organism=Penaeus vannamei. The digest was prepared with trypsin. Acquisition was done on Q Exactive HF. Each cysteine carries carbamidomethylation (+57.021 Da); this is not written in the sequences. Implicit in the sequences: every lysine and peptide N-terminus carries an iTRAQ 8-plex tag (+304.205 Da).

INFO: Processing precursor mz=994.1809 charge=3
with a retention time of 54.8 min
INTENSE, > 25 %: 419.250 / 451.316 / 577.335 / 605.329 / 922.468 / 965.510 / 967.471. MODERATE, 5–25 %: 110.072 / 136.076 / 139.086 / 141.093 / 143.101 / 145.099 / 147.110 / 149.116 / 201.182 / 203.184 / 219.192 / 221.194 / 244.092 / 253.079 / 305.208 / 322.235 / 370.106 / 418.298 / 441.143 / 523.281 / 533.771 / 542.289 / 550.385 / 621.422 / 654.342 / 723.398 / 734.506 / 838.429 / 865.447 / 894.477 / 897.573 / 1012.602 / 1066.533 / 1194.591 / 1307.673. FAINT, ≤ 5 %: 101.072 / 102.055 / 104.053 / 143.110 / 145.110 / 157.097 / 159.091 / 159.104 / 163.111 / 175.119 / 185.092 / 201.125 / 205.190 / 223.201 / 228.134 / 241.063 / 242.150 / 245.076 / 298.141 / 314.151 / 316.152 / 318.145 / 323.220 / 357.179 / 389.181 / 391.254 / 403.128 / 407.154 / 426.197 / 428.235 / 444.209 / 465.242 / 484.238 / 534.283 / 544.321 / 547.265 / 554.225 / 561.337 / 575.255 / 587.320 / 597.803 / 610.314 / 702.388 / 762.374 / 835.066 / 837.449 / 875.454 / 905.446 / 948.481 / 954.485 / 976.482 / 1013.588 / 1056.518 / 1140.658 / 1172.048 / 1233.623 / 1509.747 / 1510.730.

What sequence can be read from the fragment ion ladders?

At charge 3+, a precursor m/z of 994.1809 gives a neutral mass of 2979.521 Da.

y series | from C-terminus | start H2O + H+ (19.018):
y1 451.316: +432.298 = K(+304.21)
y2 550.385: +99.069 = V
y3 621.422: +71.037 = A
y4 734.506: +113.084 = L/I
y5 897.573: +163.067 = Y
y6 1012.602: +115.029 = D
y7 1140.658: +128.056 = Q
Last y ion to MH+: 1839.87 = an unread stretch

For the b series, read from the N-terminus and start from a proton (1.007):
b? 523.281: +522.274 = possibly A + M(+15.99), or M + S, after taking off the terminal +304.21 (order not shown)
b? 610.314: +87.033 = S
b? 723.398: +113.084 = L/I
b? 838.429: +115.031 = D
b? 967.471: +129.042 = E
b? 1066.533: +99.062 = V
b? 1194.591: +128.058 = Q
b? 1307.673: +113.082 = L/I
b? 1509.747: +202.074 = possibly A + M, or D + S (order not shown)

Across the two ladders, b 1509.747 to the complement of y 1140.658: 331.13 = an unread stretch

The steps fix {522.274}SLDEVQL{202.074}{331.13}QDYLAVK, where a mass stands for residues that they leave open. Each L may be isoleucine.

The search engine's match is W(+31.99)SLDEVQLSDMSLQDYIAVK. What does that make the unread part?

Gap 522.274 -> (+304.21)-W(+31.99) (522.275)
Gap 202.074 -> SD (202.059)
Gap 331.13 -> MSL (331.157)
The whole peptide comes to 2979.536 Da, against 2979.521 measured.

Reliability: 90%
Assigned peaks: y1 = 451.316, b5 = 967.471, y3 = 621.422, b6 = 1066.533, b7 = 1194.591, y2 = 550.385, b4 = 838.429, imm(Y) = 136.076, y4 = 734.506, b1 = 523.281, y6 = 1012.602, b8 = 1307.673, y5 = 897.573, b3 = 723.398, imm(Q) = 101.072, internal QLSD = 444.209, y12^2 = 837.449, internal EVQ = 357.179, imm(W) = 159.091, b10 = 1509.747, internal SLD = 316.152, y7 = 1140.658, internal SLD-H2O = 298.141, internal QDY = 407.154, imm(M) = 104.053, imm(E) = 102.055, b2 = 610.314